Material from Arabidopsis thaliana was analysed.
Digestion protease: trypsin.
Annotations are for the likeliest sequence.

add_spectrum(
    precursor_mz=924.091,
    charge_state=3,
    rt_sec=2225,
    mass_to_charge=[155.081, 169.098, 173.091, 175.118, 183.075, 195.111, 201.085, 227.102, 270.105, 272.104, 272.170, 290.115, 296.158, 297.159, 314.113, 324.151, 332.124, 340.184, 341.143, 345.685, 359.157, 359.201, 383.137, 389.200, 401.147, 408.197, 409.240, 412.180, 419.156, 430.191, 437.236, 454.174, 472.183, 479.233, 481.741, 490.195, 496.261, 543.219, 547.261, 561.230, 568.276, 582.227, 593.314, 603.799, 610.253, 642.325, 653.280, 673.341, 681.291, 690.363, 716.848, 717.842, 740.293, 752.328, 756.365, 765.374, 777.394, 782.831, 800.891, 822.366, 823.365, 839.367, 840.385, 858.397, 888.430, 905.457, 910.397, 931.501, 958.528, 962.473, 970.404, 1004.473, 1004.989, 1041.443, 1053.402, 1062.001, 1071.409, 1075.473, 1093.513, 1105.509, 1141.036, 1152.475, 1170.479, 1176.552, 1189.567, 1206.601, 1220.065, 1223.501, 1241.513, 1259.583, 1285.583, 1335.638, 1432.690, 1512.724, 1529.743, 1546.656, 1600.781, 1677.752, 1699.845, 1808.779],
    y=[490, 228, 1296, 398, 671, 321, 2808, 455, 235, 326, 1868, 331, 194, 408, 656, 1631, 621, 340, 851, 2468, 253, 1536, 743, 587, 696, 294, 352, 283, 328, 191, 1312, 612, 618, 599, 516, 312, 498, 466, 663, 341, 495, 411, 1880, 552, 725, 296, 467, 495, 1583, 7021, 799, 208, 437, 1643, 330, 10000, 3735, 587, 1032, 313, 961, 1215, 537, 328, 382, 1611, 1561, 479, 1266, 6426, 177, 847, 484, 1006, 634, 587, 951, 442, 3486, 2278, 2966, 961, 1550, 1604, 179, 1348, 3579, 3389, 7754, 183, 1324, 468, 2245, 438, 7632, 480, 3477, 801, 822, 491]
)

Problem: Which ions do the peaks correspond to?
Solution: 175.118 -> y(1)+ +R | 272.170 -> y(2)+ +P | 359.201 -> y(3)+ +S | 496.261 -> y(4)+ +H | 593.314 -> y(5)+ +P | 297.159 -> y(5)++ | 690.363 -> y(6)+ +P | 345.685 -> y(6)++ | 777.394 -> y(7)+ +S | 389.200 -> y(7)++ | 905.457 -> y(8)+ +Q | 962.473 -> y(9)+ +G | 481.741 -> y(9)++ | 1093.513 -> y(10)+ +M | 547.261 -> y(10)++ | 1206.601 -> y(11)+ +L | 603.799 -> y(11)++ | 1335.638 -> y(12)+ +E | 1432.690 -> y(13)+ +P | 716.848 -> y(13)++ | 1529.743 -> y(14)+ +P | 765.374 -> y(14)++ | 1600.781 -> y(15)+ +A | 800.891 -> y(15)++ | 1699.845 -> y(16)+ +V | 1062.001 -> y(20)++ | 1105.509 -> y(21)++ +S | 1141.036 -> y(22)++ +A | 1176.552 -> y(23)++ +A | 1220.065 -> y(24)++ +S | 1285.583 -> y(25)++ +M | 201.085 -> b(2)+ +EA | 332.124 -> b(3)+ +M | 419.156 -> b(4)+ +S | 490.195 -> b(5)+ +A | 561.230 -> b(6)+ +A | 1071.409 -> b(11)+ | 1170.479 -> b(12)+ +V | 1241.513 -> b(13)+ +A | 782.831 -> b(16)++ +PPE | 1677.752 -> b(17)+ +L | 839.367 -> b(17)++ | 1808.779 -> b(18)+ +M | 479.233 -> y(4)-NH3+ | 673.341 -> y(6)-NH3+ | 888.430 -> y(8)-NH3+ | 1189.567 -> y(11)-NH3+ | 1512.724 -> y(14)-NH3+ | 756.365 -> y(14)-H2O++ | 183.075 -> b(2)-H2O+ | 314.113 -> b(3)-H2O+ | 401.147 -> b(4)-H2O+ | 472.183 -> b(5)-H2O+ | 543.219 -> b(6)-H2O+ | 1053.402 -> b(11)-H2O+ | 1152.475 -> b(12)-H2O+ | 1223.501 -> b(13)-H2O+ | 1546.656 -> b(16)-H2O+ | 173.091 -> a(2)+ | 169.098 -> int. AP | 195.111 -> int. PP | 227.102 -> int. PE | 272.104 -> int. AMS-H2O | 290.115 -> int. AMS | 324.151 -> int. PPE | 340.184 -> int. PEL | 408.197 -> int. GNHV | 437.236 -> int. PPEL | 568.276 -> int. PPELM

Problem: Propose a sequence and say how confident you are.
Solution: EAMSAASDGNHVAPPELMGQSPPHSPR - confident

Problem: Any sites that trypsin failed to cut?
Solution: No site was missed.

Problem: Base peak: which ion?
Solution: That's y(14)++ at m/z 765.374, in other words the last 14 residues (PPELMGQSPPHSPR), charge 2+.

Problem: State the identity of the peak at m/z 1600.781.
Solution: m/z 1600.781: y(15)+, the last 15 residues (APPELMGQSPPHSPR), charge 1+.